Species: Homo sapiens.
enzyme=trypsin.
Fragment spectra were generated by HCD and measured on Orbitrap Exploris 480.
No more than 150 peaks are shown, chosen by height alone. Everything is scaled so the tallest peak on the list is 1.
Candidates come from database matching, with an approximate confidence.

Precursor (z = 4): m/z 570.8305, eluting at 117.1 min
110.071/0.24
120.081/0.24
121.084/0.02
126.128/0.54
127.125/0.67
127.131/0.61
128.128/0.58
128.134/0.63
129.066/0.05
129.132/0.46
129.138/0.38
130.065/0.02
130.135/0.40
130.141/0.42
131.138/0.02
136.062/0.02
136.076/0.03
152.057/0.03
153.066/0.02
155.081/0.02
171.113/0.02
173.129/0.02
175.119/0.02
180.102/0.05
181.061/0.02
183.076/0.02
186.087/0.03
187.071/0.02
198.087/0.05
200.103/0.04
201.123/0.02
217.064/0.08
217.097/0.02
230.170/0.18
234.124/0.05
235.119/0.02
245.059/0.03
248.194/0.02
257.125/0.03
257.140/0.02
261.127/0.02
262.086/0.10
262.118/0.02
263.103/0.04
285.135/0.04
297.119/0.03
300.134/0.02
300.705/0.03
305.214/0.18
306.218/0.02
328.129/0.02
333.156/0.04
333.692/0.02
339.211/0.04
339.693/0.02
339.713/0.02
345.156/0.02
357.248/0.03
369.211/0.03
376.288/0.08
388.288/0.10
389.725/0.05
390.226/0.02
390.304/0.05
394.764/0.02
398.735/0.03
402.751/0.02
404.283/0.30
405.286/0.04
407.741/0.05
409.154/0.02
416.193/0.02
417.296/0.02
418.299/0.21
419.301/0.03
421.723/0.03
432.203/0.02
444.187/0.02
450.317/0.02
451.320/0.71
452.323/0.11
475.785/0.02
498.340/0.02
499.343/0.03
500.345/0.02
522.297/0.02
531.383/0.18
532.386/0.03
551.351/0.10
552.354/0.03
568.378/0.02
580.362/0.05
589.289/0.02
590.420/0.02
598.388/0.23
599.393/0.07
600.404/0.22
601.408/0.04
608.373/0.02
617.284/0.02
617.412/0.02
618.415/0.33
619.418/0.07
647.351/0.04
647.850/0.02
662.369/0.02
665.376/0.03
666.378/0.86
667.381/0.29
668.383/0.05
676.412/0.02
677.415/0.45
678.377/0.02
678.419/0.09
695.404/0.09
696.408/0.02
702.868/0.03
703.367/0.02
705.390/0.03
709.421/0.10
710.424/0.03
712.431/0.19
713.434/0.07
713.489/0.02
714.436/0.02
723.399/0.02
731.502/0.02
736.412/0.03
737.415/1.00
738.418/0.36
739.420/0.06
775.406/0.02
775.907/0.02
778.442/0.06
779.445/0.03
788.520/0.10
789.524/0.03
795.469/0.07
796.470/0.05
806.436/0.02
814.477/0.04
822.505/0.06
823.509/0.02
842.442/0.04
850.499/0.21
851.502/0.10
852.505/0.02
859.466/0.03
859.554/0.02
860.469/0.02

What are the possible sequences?
(tmtpro)-LLSLGAQANFFHPEK(tmtpro)
Chance of being right: 0.99

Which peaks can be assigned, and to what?
110.071 [imm. H]; 120.081 [imm. F]; 121.084 [imm. F iso1]; 126.128 [tag reporter]; 127.125 [tag reporter]; 127.131 [tag reporter]; 128.128 [tag reporter]; 128.134 [tag reporter]; 129.132 [tag reporter]; 129.138 [tag reporter]; 130.135 [tag reporter]; 130.141 [tag reporter]; 131.138 [tag reporter]; 257.125 [internal GAQ]; 305.214 [cleaved tag]; 306.218 [cleaved tag iso1]; 333.156 [internal ANF]; 339.211 [y3^2+]; 339.713 [y3^2+ iso1]; 390.304 [a1]; 398.735 [y4-18^2+]; 407.741 [y4^2+]; 418.299 [b1]; 419.301 [b1 iso1]; 432.203 [internal FFH]; 451.320 [y1]; 452.323 [y1 iso1]; 531.383 [b2]; 532.386 [b2 iso1]; 580.362 [y2]; 590.420 [a3]; 600.404 [b3-18]; 601.408 [b3-18 iso1]; 618.415 [b3]; 619.418 [b3 iso1]; 647.351 [y8^2+]; 647.850 [y8^2+ iso1]; 677.415 [y3]; 678.419 [y3 iso1]; 702.868 [y9-17^2+]; 703.367 [y9-17^2+ iso1]; 713.489 [b4-18]; 731.502 [b4]; 775.406 [y11^2+]; 775.907 [y11^2+ iso1]; 788.520 [b5]; 789.524 [b5 iso1]; 814.477 [y4]; 859.554 [b6]
Probably co-isolated: (tmtpro)-VFDAIM(ox)NFK(tmtpro), 3+, precursor 570.32. Ions: 551.351 [b2]; 598.388 [y2]; 666.378 [b3]; 712.431 [y3]; 737.415 [b4]; 850.499 [b5]; 859.466 [y4]